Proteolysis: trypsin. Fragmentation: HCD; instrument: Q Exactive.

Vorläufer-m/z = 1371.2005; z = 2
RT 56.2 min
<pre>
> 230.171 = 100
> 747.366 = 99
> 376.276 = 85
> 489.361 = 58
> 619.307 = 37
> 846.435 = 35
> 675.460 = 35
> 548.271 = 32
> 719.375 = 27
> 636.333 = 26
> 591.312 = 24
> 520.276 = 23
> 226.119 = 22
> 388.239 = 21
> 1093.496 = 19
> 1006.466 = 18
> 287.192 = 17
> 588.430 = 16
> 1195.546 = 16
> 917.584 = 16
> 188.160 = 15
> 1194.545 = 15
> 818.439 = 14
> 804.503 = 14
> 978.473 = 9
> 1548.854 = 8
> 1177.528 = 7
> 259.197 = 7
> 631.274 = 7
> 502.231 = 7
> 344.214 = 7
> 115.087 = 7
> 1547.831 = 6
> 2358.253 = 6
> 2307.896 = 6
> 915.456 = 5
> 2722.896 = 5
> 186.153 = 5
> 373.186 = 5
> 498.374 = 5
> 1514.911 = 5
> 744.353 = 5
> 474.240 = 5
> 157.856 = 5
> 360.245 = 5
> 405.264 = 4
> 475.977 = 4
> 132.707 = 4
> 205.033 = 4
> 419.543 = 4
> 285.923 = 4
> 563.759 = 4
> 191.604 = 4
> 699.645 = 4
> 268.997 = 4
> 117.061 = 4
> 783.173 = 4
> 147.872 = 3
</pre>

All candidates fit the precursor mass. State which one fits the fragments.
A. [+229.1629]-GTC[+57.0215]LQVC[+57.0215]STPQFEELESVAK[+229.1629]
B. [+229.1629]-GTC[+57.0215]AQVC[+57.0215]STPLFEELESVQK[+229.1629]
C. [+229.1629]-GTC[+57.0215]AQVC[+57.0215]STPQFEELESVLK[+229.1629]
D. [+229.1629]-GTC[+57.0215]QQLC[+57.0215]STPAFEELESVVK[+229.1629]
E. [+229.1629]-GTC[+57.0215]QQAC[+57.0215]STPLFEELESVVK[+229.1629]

Which one? C, [+229.1629]-GTC[+57.0215]AQVC[+57.0215]STPQFEELESVLK[+229.1629]. Number of matched b and y ions: 4 for A, 11 for B, 15 for C, 4 for D and 4 for E.

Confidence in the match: very strong, 99%
Fragment annotation: y1 at 376.276; y2 at 489.361; y3 at 588.430; y4 at 675.460; y5 at 804.503; y6 at 917.584; b1 at 287.192; b2 at 388.239; b3 at 548.271; b4 at 619.307; b5 at 747.366; b6 at 846.435; b7 at 1006.466; b8 at 1093.496; b9 at 1194.545; b9-NH3 at 1177.528; a1 at 259.197; a2 at 360.245; a3 at 520.276; a4 at 591.312; a5 at 719.375; a6 at 818.439; a7 at 978.473; int PQ at 226.119; int PQF at 373.186; int PQFE at 502.231; int PQFEE at 631.274; int PQFEEL at 744.353; intact tag at 230.171; b9 isotope at 1195.546